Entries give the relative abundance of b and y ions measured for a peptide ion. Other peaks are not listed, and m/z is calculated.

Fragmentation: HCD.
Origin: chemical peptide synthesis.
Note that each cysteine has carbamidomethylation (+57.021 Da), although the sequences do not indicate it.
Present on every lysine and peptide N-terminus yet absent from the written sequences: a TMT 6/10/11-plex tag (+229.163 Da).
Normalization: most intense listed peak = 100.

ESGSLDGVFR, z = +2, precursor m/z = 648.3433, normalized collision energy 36
m/z=175.1190, I=29 y1
m/z=322.1874, I=3 y2
m/z=359.2128, I=16 b1
m/z=421.2558, I=1 y3
m/z=446.2448, I=6 b2
m/z=478.2773, I=100 y4
m/z=503.2663, I=4 b3
m/z=590.2983, I=18 b4
m/z=593.3042, I=3 y5
m/z=703.3824, I=10 b5
m/z=706.3882, I=2 y6
m/z=793.4203, I=3 y7
m/z=818.4093, I=66 b6
m/z=850.4418, I=8 y8
m/z=875.4308, I=54 b7
m/z=937.4738, I=26 y9
m/z=974.4992, I=25 b8
m/z=1121.5676, I=11 b9

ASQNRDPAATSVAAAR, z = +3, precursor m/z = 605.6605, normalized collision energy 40
m/z=175.1190, I=62 y1
m/z=246.1561, I=6 y2
m/z=301.2073, I=16 b1
m/z=317.1932, I=7 y3
m/z=388.2303, I=29 y4
m/z=393.7246, I=19 b5²⁺
m/z=451.2381, I=77 b6²⁺
m/z=457.7563, I=1 y10²⁺
m/z=487.2987, I=10 y5
m/z=499.7645, I=4 b7²⁺
m/z=516.2979, I=20 b3
m/z=535.2830, I=14 b8²⁺
m/z=570.8016, I=13 b9²⁺
m/z=574.3307, I=20 y6
m/z=593.3204, I=3 y12²⁺
m/z=621.3254, I=17 b10²⁺
m/z=630.3409, I=15 b4
m/z=650.3419, I=5 y13²⁺
m/z=664.8414, I=48 b11²⁺
m/z=675.3784, I=25 y7
m/z=714.3757, I=25 b12²⁺
m/z=746.4155, I=25 y8
m/z=749.8942, I=26 b13²⁺
m/z=757.8871, I=6 y15²⁺
m/z=785.4128, I=7 b14²⁺
m/z=786.4420, I=3 b5
m/z=817.4526, I=15 y9
m/z=901.4689, I=4 b6
m/z=914.5054, I=100 y10
m/z=1029.5323, I=9 y11
m/z=1241.6436, I=1 b10
m/z=1328.6757, I=2 b11

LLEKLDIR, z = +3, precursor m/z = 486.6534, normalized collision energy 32
m/z=175.1190, I=5 y1
m/z=288.2030, I=52 y2
m/z=343.2543, I=2 b1
m/z=471.8231, I=3 b4²⁺
m/z=528.3651, I=2 b5²⁺
m/z=558.3529, I=1 y7²⁺
m/z=585.3809, I=10 b3
m/z=585.8785, I=100 b6²⁺
m/z=642.4206, I=3 b7²⁺

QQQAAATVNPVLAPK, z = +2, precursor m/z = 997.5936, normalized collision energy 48
m/z=358.2288, I=95 b1
m/z=376.2757, I=53 y1
m/z=473.3285, I=100 y2
m/z=486.2874, I=67 b2
m/z=544.3656, I=14 y3
m/z=614.3459, I=74 b3
m/z=685.3831, I=66 b4
m/z=756.4202, I=52 b5
m/z=827.4573, I=32 b6
m/z=853.5709, I=1 y6
m/z=928.5049, I=17 b7
m/z=1027.5734, I=2 b8
m/z=1141.6163, I=6 b9

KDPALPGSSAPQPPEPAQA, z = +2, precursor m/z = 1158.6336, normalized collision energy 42
m/z=218.1135, I=17 y2
m/z=289.1506, I=7 y3
m/z=386.2034, I=39 y4
m/z=515.2460, I=2 y5
m/z=587.4281, I=29 b1
m/z=612.2988, I=6 y6
m/z=656.3873, I=5 b9²⁺
m/z=691.9058, I=3 b10²⁺
m/z=702.4550, I=100 b2
m/z=709.3515, I=40 y7
m/z=799.5078, I=4 b3
m/z=870.5449, I=28 b4
m/z=983.6290, I=23 b5
m/z=1137.7032, I=1 b7
m/z=1224.7352, I=2 b8
m/z=1311.7672, I=2 b9
m/z=1382.8044, I=2 b10

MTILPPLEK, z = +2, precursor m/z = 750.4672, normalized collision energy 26
m/z=361.2107, I=13 b1
m/z=376.2757, I=11 y1
m/z=406.7576, I=5 y5²⁺
m/z=462.2584, I=12 b2
m/z=505.3183, I=3 y2
m/z=575.3424, I=30 b3
m/z=618.4024, I=1 y3
m/z=688.4265, I=85 b4
m/z=715.4551, I=9 y4
m/z=785.4792, I=2 b5
m/z=812.5079, I=100 y5
m/z=925.5920, I=17 y6
m/z=995.6161, I=2 b7
m/z=1038.6760, I=5 y7
m/z=1124.6587, I=3 b8
m/z=1139.7238, I=8 y8

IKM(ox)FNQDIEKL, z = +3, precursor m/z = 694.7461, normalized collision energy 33
m/z=343.2543, I=15 b1
m/z=350.7597, I=12 b2²⁺
m/z=424.2774, I=8 b3²⁺
m/z=489.3598, I=30 y2
m/z=497.8116, I=13 b4²⁺
m/z=554.8331, I=22 b5²⁺
m/z=618.4024, I=42 y3
m/z=618.8624, I=24 b6²⁺
m/z=676.3759, I=100 b7²⁺
m/z=731.4865, I=58 y4
m/z=732.9179, I=15 b8²⁺
m/z=797.4392, I=12 b9²⁺
m/z=846.5134, I=23 y5
m/z=870.4919, I=10 y10²⁺
m/z=974.5720, I=9 y6
m/z=1088.6149, I=5 y7
m/z=1235.6833, I=4 y8

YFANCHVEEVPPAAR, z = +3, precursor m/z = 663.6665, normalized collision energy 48
m/z=175.1190, I=64 y1
m/z=246.1561, I=10 y2
m/z=317.1932, I=5 y3
m/z=393.2336, I=90 b1
m/z=414.2459, I=25 y4
m/z=434.7298, I=3 y8²⁺
m/z=511.2987, I=75 y5
m/z=511.7394, I=10 b6²⁺
m/z=540.3019, I=100 b2
m/z=561.2736, I=3 b7²⁺
m/z=610.3671, I=27 y6
m/z=611.3391, I=82 b3
m/z=625.7949, I=4 b8²⁺
m/z=725.3820, I=95 b4
m/z=739.4097, I=13 y7
m/z=868.4523, I=21 y8
m/z=885.4127, I=40 b5
m/z=967.5208, I=16 y9
m/z=1022.4716, I=3 b6

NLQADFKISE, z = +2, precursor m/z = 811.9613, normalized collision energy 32
m/z=344.2131, I=46 b1
m/z=457.2972, I=34 b2
m/z=585.3558, I=43 b3
m/z=638.3767, I=73 b7²⁺
m/z=656.3929, I=21 b4
m/z=694.9188, I=69 b8²⁺
m/z=705.4344, I=19 y4
m/z=738.4348, I=45 b9²⁺
m/z=771.4199, I=100 b5
m/z=852.5028, I=99 y5
m/z=918.4882, I=20 b6
m/z=967.5298, I=28 y6
m/z=1038.5669, I=38 y7
m/z=1166.6255, I=40 y8
m/z=1279.7096, I=34 y9

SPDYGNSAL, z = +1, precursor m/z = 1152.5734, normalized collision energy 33
m/z=317.2022, I=56 b1
m/z=414.2550, I=1 b2
m/z=529.2819, I=100 b3
m/z=624.2988, I=2 y6
m/z=692.3453, I=21 b4
m/z=749.3668, I=15 b5
m/z=836.3785, I=23 y8
m/z=863.4097, I=23 b6
m/z=950.4417, I=19 b7
m/z=1021.4788, I=13 b8

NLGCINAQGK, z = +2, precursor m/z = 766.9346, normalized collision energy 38
m/z=344.2131, I=100 b1
m/z=376.2757, I=45 y1
m/z=433.2972, I=64 y2
m/z=457.2972, I=30 b2
m/z=514.3187, I=24 b3
m/z=561.3558, I=32 y3
m/z=632.3929, I=35 y4
m/z=674.3493, I=51 b4
m/z=746.4358, I=40 y5
m/z=787.4333, I=22 b5
m/z=859.5199, I=13 y6
m/z=901.4763, I=34 b6
m/z=972.5134, I=18 b7
m/z=1019.5505, I=10 y7
m/z=1076.5720, I=24 y8
m/z=1100.5720, I=14 b8
m/z=1157.5935, I=6 b9
m/z=1189.6560, I=12 y9

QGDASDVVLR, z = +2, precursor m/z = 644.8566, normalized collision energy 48
m/z=175.1190, I=77 y1
m/z=288.2030, I=13 y2
m/z=387.2714, I=7 y3
m/z=486.3398, I=41 y4
m/z=530.2772, I=32 b3
m/z=601.3143, I=11 b4
m/z=688.3463, I=8 b5
m/z=759.4359, I=4 y7
m/z=803.3733, I=100 b6
m/z=874.4629, I=3 y8
m/z=902.4417, I=8 b7